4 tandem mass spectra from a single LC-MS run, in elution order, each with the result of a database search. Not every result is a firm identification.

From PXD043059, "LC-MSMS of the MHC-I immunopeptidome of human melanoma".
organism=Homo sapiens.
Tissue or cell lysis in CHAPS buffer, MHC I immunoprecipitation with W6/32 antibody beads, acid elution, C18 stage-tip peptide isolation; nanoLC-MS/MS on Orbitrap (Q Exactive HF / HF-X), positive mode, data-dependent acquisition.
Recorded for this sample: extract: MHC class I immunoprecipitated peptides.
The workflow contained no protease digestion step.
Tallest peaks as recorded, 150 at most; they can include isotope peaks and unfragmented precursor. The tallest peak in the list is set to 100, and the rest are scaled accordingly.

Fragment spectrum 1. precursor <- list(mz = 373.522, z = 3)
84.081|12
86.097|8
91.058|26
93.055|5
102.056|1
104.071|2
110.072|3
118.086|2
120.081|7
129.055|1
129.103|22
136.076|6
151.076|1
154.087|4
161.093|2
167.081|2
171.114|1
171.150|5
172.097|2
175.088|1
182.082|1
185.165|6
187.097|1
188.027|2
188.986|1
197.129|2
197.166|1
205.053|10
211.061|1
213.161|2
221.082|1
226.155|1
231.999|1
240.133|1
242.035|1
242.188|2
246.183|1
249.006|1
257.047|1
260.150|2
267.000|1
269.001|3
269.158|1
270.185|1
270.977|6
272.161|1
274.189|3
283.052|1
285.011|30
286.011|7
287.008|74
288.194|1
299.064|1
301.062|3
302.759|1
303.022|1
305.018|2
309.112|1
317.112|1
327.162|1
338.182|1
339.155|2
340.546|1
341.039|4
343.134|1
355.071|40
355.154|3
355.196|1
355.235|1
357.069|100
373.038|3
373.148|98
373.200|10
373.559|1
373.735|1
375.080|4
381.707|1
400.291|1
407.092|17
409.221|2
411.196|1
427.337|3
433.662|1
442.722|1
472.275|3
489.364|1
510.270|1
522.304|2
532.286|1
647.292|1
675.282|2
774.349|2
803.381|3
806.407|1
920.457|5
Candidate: unidentified

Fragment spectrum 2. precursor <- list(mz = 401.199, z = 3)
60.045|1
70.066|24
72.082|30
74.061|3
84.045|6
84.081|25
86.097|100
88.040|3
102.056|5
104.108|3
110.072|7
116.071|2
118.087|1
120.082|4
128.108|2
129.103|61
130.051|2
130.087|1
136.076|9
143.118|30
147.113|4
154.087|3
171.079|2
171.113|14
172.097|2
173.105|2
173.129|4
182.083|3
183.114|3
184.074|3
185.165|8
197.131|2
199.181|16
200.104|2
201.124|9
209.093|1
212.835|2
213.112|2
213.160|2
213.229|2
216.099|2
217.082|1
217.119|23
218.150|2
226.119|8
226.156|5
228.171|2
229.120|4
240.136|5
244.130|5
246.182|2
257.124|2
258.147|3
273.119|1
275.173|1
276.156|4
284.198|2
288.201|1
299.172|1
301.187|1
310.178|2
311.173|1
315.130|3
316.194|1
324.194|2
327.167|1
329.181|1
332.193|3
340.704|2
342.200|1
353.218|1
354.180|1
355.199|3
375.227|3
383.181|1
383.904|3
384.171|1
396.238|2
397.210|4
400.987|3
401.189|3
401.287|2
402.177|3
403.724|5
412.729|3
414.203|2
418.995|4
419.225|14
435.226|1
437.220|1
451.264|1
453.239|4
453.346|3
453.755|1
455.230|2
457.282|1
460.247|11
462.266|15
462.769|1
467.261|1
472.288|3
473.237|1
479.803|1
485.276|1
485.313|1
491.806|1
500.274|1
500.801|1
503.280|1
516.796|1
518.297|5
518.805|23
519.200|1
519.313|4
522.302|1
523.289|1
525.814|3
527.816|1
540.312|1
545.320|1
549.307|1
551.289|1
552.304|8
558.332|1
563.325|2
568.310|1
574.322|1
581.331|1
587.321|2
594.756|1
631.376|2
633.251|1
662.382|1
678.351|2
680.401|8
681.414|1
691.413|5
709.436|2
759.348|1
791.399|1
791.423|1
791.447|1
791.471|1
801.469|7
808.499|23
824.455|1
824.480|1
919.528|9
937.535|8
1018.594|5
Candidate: not identified

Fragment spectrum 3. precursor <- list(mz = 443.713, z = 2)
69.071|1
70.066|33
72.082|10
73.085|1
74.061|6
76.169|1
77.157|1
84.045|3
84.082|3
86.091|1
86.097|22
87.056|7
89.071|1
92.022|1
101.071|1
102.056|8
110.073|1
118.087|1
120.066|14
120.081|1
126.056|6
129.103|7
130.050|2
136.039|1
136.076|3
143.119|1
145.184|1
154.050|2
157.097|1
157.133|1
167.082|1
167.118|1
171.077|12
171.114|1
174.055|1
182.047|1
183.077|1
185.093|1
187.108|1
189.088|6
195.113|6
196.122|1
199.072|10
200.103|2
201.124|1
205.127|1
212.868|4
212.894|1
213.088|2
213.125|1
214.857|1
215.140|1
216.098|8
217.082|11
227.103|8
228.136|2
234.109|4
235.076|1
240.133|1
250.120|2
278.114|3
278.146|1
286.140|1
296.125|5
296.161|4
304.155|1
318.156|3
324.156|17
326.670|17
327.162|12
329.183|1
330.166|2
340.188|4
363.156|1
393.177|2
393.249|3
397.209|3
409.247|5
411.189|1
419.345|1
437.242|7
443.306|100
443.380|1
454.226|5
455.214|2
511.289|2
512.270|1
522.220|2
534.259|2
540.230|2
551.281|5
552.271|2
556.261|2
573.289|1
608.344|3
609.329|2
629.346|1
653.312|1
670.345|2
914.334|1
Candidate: ESPPEINT (95%)
Intensity explained: 40%
Backbone bonds with an ion: 6 of 7
Source protein: Kappa-casein (CSN3, P02668)
Organism: Bos taurus
Interpreted peaks: y1+ 120.066; y2+ 234.109; y5+ 573.289; y6+ 670.345; b2+ 217.082; b4+ 411.189; b5+ 540.230; b6+ 653.312; y2-H2O+ 216.098; y3-H2O+ 329.183; y3-NH3+ 330.166; y5-NH3+ 556.261; b2-H2O+ 199.072; b3-H2O+ 296.125; b4-H2O+ 393.177; b5-H2O+ 522.220; a1+ 102.056; a2+ 189.088; a3+ 286.140; internal PPE 324.156; internal PEI 340.188; internal PPEI 437.242; internal PPEIN 551.281; imm. P 70.066; imm. T 74.061; imm. E-H2O 84.045; imm. L/I 86.097; imm. N 87.056

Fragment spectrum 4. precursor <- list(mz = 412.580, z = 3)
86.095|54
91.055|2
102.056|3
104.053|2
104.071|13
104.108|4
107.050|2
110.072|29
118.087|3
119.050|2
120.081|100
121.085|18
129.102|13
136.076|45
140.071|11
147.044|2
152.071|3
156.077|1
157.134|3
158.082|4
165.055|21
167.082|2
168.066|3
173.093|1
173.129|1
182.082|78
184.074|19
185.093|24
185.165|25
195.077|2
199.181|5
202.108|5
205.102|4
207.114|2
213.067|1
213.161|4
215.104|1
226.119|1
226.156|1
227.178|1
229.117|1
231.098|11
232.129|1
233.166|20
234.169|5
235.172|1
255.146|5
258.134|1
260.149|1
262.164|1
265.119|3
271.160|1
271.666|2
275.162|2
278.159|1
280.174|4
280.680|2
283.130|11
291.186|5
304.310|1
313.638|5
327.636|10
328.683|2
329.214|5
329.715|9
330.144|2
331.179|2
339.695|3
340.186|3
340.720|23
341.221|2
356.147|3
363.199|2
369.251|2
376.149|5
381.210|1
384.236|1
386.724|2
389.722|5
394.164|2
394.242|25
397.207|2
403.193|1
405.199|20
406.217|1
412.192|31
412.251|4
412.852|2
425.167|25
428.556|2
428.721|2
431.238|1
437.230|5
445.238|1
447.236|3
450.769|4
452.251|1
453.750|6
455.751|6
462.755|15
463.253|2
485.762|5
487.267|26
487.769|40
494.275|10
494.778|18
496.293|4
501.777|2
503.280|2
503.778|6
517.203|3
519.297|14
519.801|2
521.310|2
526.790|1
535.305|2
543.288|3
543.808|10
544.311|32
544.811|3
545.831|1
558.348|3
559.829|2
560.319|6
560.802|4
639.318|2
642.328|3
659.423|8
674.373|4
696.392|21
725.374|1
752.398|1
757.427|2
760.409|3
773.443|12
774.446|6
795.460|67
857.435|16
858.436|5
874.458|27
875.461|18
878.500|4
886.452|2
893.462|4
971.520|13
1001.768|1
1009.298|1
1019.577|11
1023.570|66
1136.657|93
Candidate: VLIDDRRIHV (95%)
Intensity explained: 28%
Backbone bonds with an ion: 7 of 9
Source protein: Peptidyl-prolyl cis-trans isomerase-like 4 (PPIL4, Q8WUA2)
Organism: Homo sapiens
Interpreted peaks: y1+ 118.087; y2+ 255.146; y5++ 340.720; y6+ 795.460; y7++ 455.751; y8+ 1023.570; y9+ 1136.657; b2+ 213.161; b9++ 559.829; y6-NH3++ 389.722; y7-NH3+ 893.462; y7-NH3++ 447.236; y8-H2O++ 503.280; y8-NH3++ 503.778; y9-NH3++ 560.319; a2+ 185.165; imm. L/I 86.095; imm. H 110.072; y5++ iso1 341.221